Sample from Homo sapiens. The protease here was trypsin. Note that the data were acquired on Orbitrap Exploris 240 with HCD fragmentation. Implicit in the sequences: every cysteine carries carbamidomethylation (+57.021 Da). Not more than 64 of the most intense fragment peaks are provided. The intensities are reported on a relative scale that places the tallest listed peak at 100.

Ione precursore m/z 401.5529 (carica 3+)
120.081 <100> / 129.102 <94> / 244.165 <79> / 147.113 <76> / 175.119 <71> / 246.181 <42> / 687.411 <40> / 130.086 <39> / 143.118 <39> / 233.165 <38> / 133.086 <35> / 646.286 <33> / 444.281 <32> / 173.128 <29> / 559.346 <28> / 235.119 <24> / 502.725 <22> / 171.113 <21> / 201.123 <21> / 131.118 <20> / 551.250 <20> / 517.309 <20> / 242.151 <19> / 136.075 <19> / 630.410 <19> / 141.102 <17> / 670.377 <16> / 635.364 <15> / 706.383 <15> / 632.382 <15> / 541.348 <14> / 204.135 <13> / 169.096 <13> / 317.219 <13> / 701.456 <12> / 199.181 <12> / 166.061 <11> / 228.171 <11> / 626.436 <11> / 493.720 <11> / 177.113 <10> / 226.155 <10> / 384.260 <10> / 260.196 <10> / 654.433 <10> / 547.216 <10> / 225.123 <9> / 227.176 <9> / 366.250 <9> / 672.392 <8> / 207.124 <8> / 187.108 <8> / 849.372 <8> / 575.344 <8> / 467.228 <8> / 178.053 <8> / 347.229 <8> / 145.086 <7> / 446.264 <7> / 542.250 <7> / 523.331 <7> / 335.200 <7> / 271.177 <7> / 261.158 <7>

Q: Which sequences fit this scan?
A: VKGDMDISLPK 0.99

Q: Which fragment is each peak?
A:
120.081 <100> [?] / 129.102 <94> [y1-H2O] / 244.165 <79> [y2] / 147.113 <76> [y1] / 175.119 <71> [?] / 246.181 <42> [?] / 687.411 <40> [?] / 130.086 <39> [y1-NH3] / 143.118 <39> [?] / 233.165 <38> [?] / 133.086 <35> [?] / 646.286 <33> [b6] / 444.281 <32> [y4] / 173.128 <29> [?] / 559.346 <28> [?] / 235.119 <24> [?] / 502.725 <22> [?] / 171.113 <21> [?] / 201.123 <21> [?] / 131.118 <20> [?] / 551.250 <20> [?] / 517.309 <20> [?] / 242.151 <19> [?] / 136.075 <19> [?] / 630.410 <19> [?] / 141.102 <17> [?] / 670.377 <16> [?] / 635.364 <15> [?] / 706.383 <15> [?] / 632.382 <15> [?] / 541.348 <14> [?] / 204.135 <13> [?] / 169.096 <13> [?] / 317.219 <13> [?] / 701.456 <12> [?] / 199.181 <12> [?] / 166.061 <11> [?] / 228.171 <11> [b2] / 626.436 <11> [?] / 493.720 <11> [?] / 177.113 <10> [?] / 226.155 <10> [y2-H2O] / 384.260 <10> [?] / 260.196 <10> [?] / 654.433 <10> [?] / 547.216 <10> [?] / 225.123 <9> [?] / 227.176 <9> [?] / 366.250 <9> [?] / 672.392 <8> [y6] / 207.124 <8> [?] / 187.108 <8> [?] / 849.372 <8> [?] / 575.344 <8> [?] / 467.228 <8> [?] / 178.053 <8> [?] / 347.229 <8> [?] / 145.086 <7> [?] / 446.264 <7> [?] / 542.250 <7> [?] / 523.331 <7> [?] / 335.200 <7> [?] / 271.177 <7> [?] / 261.158 <7> [?]

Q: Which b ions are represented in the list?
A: b2 and b6.

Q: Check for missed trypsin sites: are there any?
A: Cleavage did not occur after K2; the total is 1.

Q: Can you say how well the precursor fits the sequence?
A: By calculation the m/z is 401.5532, which means an error of -0.7 ppm.